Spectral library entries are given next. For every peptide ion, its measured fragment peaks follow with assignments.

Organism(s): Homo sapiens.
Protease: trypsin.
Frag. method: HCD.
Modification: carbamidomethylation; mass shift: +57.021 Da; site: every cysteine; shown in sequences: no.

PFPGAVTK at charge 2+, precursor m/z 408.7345
130.086 [8.0] "y(1)-NH3"
130.106 [1.3]
133.043 [2.3]
136.076 [3.4]
141.066 [2.7]
143.118 [2.1] "internal AV-CO"
147.113 [12.9] "y(1)"
152.034 [2.7]
155.064 [1.8]
155.082 [15.9] "internal PG"
158.092 [1.8]
169.061 [4.8]
171.113 [1.4] "internal AV"
173.129 [2.1]
175.119 [4.5]
183.059 [1.2]
183.113 [1.7]
186.087 [4.2]
198.124 [3.6]
201.124 [4.0] "y(4)-NH3++"
217.134 [100.0] "a(2)"
226.119 [64.1] "internal PGA"
228.134 [3.4] "internal GAV"
229.155 [12.9]
230.150 [4.2] "y(2)-H2O"
242.186 [1.2]
244.075 [1.2]
245.129 [12.0] "b(2)"
246.127 [10.7]
248.161 [21.1] "y(2)"
254.150 [1.6]
255.108 [1.2]
264.135 [1.2]
272.070 [1.3]
274.122 [3.4]
282.144 [1.3]
286.674 [13.5] "y(6)++"
297.192 [36.3]
302.150 [1.7] "internal FPG"
309.156 [1.2]
311.171 [2.2]
325.187 [30.9] "internal PGAV"
327.166 [2.5]
329.091 [1.5]
329.182 [2.8] "internal GAVT"
345.192 [2.6]
347.229 [10.5] "y(3)"
355.070 [14.3]
357.250 [4.7]
363.203 [2.4]
373.080 [3.9]
373.187 [4.9] "internal FPGA"
398.240 [3.3]
418.266 [5.8] "y(4)"
426.235 [6.1] "internal PGAVT"
444.240 [2.2]
444.265 [2.9]
470.240 [1.7] "b(5)"
472.256 [2.8]
475.288 [14.7] "y(5)"
554.331 [4.7] "y(6)-H2O"
572.341 [56.5] "y(6)"
630.366 [1.2]
719.409 [7.5] "y(7)"
Certainty: confident, 99%